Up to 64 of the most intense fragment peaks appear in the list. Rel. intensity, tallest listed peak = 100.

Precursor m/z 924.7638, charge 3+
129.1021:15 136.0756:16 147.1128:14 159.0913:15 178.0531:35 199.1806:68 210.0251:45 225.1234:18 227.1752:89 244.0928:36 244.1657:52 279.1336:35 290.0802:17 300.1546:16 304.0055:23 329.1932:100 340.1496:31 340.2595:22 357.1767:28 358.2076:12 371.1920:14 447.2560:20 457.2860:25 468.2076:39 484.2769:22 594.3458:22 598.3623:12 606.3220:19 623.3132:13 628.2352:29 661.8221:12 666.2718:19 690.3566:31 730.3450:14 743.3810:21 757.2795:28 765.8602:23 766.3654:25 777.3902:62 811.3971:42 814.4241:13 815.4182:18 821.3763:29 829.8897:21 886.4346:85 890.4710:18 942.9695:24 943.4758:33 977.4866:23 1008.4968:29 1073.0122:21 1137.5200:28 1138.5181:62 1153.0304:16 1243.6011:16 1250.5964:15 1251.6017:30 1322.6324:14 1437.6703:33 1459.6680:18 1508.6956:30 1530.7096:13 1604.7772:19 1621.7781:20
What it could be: {"(-17.03)-QLDQC(+57.02)EMILQASEYEDLEHKPGR": "99%"}
Molecular formula: C117H182N32O42S2; Calculated monoisotopic mass: 2771.2531 Da; Intensity explained: 39%; Bond coverage: 14 of 22; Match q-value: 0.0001; Species: Homo sapiens; Measured neutral mass: 2771.270 Da; Order not fixed by the main ion series: Q1-L2, S12-E13, Y14-E18, P21-R23
Fragment annotation:
129.1021 15 ?
136.0756 16 immonium Y
147.1128 14 ?
159.0913 15 ?
178.0531 35 ?
199.1806 68 ?
210.0251 45 ?
225.1234 18 b2+
227.1752 89 ?
244.0928 36 ?
244.1657 52 ?
279.1336 35 ?
290.0802 17 ?
300.1546 16 ?
304.0055 23 ?
329.1932 100 y3+
340.1496 31 b3+
340.2595 22 ?
357.1767 28 LDQ internal
358.2076 12 ?
371.1920 14 ?
447.2560 20 ?
457.2860 25 y4+
468.2076 39 b4+
484.2769 22 ?
594.3458 22 y5+
598.3623 12 ?
606.3220 19 ?
623.3132 13 ?
628.2352 29 b5+
661.8221 12 ?
666.2718 19 ?
690.3566 31 ?
730.3450 14 y12++
743.3810 21 ?
757.2795 28 b6+
765.8602 23 y13++
766.3654 25 y13++ isotope
777.3902 62 ?
811.3971 42 ?
814.4241 13 ?
815.4182 18 ?
821.3763 29 y14-NH3++
829.8897 21 y14++
886.4346 85 y15++
890.4710 18 ?
942.9695 24 y16++
943.4758 33 y16++ isotope
977.4866 23 ?
1008.4968 29 y17++
1073.0122 21 y18++
1137.5200 28 ?
1138.5181 62 ?
1153.0304 16 y19++
1243.6011 16 y10+
1250.5964 15 ?
1251.6017 30 ?
1322.6324 14 ?
1437.6703 33 ?
1459.6680 18 y12+
1508.6956 30 ?
1530.7096 13 y13+
1604.7772 19 ?
1621.7781 20 ?

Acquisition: Organism(s): Homo sapiens. Conditions of this sample: material: oocyte (single cell); time: germinal vesicle stage; treatment: none (immature). Protease used: trypsin. The peptide ions were fragmented by HCD; the mass spectrometer was Q Exactive HF.